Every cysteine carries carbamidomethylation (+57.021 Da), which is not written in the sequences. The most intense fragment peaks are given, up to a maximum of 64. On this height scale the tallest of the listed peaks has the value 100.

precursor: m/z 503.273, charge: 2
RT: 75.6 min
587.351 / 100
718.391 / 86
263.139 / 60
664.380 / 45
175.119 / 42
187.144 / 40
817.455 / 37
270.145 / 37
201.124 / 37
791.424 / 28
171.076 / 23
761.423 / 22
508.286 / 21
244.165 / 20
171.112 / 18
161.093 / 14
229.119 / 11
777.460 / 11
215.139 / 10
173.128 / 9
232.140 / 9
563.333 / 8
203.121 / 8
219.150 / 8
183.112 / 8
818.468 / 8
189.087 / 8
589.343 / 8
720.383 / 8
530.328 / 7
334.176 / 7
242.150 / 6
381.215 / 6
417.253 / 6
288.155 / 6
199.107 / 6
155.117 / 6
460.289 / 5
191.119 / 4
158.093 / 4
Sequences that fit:
1. STVMGLIER (0.99)
Modified residues: none
Chemical formula: C42H76N12O14S
Calculated mass: 1004.5325 Da
Cleavages seen: 5 of 8
Precursor neutral mass: 1004.531 Da
Interpreted peaks: y1 +R 175.12, y4 +LIE 530.33, y5 +G 587.35, y6 +M 718.39, y7 +V 817.46, b2 +ST 189.09, b3 +V 288.16, y1-NH3 158.09, b2-H2O 171.08, b3-H2O 270.15, a2 161.09, internal GL 171.11, internal TV-CO 173.13, internal TV-H2O 183.11, internal TV 201.12

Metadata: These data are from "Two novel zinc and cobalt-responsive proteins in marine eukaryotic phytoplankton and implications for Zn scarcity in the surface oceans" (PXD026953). Recorded for this sample: organism: Thalassiosira pseudonana; strain: CCMP1335; material: whole cells; treatment: cobalt added (no zinc); time: log phase; medium: EDTA-buffered trace metal seawater medium. For digestion, trypsin was used. Run on Q Exactive.